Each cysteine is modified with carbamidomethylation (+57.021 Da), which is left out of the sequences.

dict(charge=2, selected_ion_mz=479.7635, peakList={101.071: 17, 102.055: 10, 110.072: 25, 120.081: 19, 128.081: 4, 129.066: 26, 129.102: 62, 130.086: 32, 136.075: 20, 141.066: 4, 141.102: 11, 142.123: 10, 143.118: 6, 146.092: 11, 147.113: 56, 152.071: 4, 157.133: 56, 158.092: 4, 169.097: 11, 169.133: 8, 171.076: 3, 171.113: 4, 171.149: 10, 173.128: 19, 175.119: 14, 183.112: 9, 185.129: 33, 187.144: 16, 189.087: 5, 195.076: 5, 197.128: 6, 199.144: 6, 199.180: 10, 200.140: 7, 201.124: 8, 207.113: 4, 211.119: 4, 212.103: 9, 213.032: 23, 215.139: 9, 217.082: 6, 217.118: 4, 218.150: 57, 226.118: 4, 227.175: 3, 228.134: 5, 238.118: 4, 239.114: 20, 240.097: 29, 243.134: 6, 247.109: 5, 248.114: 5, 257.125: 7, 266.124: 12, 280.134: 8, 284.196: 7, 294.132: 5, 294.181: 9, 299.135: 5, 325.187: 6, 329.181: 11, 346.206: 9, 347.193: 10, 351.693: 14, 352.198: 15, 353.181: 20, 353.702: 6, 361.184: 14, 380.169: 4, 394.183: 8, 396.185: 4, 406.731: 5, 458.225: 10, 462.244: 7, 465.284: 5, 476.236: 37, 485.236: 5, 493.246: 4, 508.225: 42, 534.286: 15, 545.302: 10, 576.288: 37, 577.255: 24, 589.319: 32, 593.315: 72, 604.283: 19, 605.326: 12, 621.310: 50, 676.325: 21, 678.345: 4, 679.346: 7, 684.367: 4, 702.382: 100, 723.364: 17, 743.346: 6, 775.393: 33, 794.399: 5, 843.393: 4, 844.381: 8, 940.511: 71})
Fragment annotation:
147.113 → y1
218.150 → y2
347.193 → y3
476.236 → y4
589.319 → y5
257.125 → b2
129.102 → y1-H2O
130.086 → y1-NH3
200.140 → y2-H2O
201.124 → y2-NH3
329.181 → y3-H2O
458.225 → y4-H2O
406.731 → y7-H2O++
239.114 → b2-H2O
240.097 → b2-NH3
352.198 → b3-H2O
353.181 → b3-NH3
465.284 → b4-H2O
723.364 → b6-H2O
794.399 → b7-H2O
101.071 → a1
102.055 → Imm-E
Potential peptides:
1. QQLIEEAK [0.99]
Modifications: none | Chemical formula: C41H71N11O15 | Theoretical neutral mass: 957.5131 Da | Backbone bonds with an ion: 6 of 7 | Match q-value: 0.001 | Organism: Danio rerio | Measured neutral mass: 957.512 Da

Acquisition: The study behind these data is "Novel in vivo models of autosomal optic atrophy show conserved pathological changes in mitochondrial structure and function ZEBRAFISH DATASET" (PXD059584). The analysed material came from Danio rerio. The study tests how loss of Opa1, the gene behind autosomal optic atrophy, affects mitochondrial proteins in vivo, using zebrafish opa1 crispant larvae. Heads of opa1 crispant and buffer-injected control larvae at about 123 hours post fertilisation were compared by label-free proteomics. Sample details: material: larval heads. Digestion enzyme: trypsin. Spectra were acquired on Q Exactive. Charge deconvolution was applied to those fragments whose charge was readable.